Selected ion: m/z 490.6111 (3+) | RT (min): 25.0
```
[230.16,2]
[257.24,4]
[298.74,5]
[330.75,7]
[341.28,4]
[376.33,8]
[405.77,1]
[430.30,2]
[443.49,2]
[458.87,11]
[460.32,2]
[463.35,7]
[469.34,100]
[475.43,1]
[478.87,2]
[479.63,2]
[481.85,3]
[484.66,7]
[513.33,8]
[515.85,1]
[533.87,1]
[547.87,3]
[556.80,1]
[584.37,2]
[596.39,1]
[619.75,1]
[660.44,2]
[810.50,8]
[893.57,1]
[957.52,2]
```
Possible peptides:
#1 [TMT6plex]-SIGPPEM[Oxidation]HK[TMT6plex] - 99%
Monoisotopic mass: 1468.8114 Da; From protein: Structural maintenance of chromosomes protein 5 (SMC5, Q8IY18); Residues: 202-210; Protein's organism: Homo sapiens
Assignments:
ion	m/z
y(2)++	257.24
y(3)++	330.75
b(5)++	341.28
y(1)+	376.33
b(2)+	430.30
b(3)-H2O+	469.34
precursor-H2O+++	484.66
y(2)+	513.33
b(8)++	547.87
b(4)+	584.37
y(3)+	660.44
b(6)+	810.50
b(7)+	957.52

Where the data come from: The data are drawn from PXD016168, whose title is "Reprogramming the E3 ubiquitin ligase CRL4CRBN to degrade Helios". The biological material was derived from Homo sapiens. Enzyme used for proteolysis: trypsin. Instrument and fragmentation method: Orbitrap Fusion Lumos, CID. Fragments were measured at unit resolution, so match them within 0.5 m/z.